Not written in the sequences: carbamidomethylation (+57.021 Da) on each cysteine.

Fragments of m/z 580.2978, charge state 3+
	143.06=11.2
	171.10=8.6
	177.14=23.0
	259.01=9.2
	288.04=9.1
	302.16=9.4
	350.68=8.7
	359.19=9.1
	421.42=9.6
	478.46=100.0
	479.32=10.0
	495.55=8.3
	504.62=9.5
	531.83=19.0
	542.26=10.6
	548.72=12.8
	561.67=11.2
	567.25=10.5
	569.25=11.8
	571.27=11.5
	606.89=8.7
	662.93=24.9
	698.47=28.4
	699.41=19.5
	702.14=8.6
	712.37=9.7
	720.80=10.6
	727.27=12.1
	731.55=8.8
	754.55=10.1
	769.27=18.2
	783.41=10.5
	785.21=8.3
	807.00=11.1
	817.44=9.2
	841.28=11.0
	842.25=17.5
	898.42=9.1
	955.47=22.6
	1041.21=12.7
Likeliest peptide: SETHGSLEEAMLTVVK(+8.01)
Estimated confidence: 80%
Neutral mass: 1737.872 Da
Annotation: 177.14 (y3++), 421.42 (b8++), 567.25 (y5), 571.27 (y10++ or a6), 698.47 (y6), 712.37 (b7), 769.27 (y7), 817.44 (y15-H2O++), 841.28 (b8), 898.42 (y8), 1041.21 (b10)

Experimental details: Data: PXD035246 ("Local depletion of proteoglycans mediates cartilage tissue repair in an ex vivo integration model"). organism=Sus scrofa domesticus. Experimental condition: material: articular cartilage explant; medium: SILAC DMEM with 10% dialyzed FBS, heavy arginine and lysine. Proteins were cut into peptides with trypsin. Fragmentation: HCD; instrument: Orbitrap Fusion Lumos. Fragments were measured at unit resolution, so match them within 0.5 m/z.